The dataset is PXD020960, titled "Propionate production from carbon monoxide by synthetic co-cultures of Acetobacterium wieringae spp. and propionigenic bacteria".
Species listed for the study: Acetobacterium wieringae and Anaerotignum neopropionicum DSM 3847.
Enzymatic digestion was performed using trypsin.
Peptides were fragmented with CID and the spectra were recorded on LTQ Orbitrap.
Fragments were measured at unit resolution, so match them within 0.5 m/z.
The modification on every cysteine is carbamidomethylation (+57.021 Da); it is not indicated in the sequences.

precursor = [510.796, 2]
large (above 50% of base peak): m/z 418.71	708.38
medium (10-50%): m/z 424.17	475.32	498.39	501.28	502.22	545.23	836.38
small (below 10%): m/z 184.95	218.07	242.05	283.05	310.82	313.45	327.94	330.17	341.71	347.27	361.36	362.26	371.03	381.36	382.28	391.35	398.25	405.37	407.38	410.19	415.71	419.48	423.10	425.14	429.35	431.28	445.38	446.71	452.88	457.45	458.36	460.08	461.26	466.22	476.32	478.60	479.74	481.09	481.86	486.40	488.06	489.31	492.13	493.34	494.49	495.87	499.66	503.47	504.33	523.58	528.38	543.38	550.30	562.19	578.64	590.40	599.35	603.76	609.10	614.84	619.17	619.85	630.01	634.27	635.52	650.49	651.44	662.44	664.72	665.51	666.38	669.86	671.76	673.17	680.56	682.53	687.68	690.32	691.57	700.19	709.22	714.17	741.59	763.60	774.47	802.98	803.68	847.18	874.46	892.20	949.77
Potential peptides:
  ALKYNGGVAK	99%
Mods: none | Formula: C46H77N13O13 | Theoretical neutral mass: 1019.5764 Da | Intensity explained: 51% | Backbone bonds with an ion: 7 of 9
Assignments:
ion	m/z
y2	218.07
y8 2+	418.71
y5	431.28
b4-H2O	458.36
y9 2+	475.32
b4	476.32
y6-NH3	528.38
y6	545.23
b5	590.40
y7	708.38
y7 M+1	709.22
y8	836.38
b9	874.46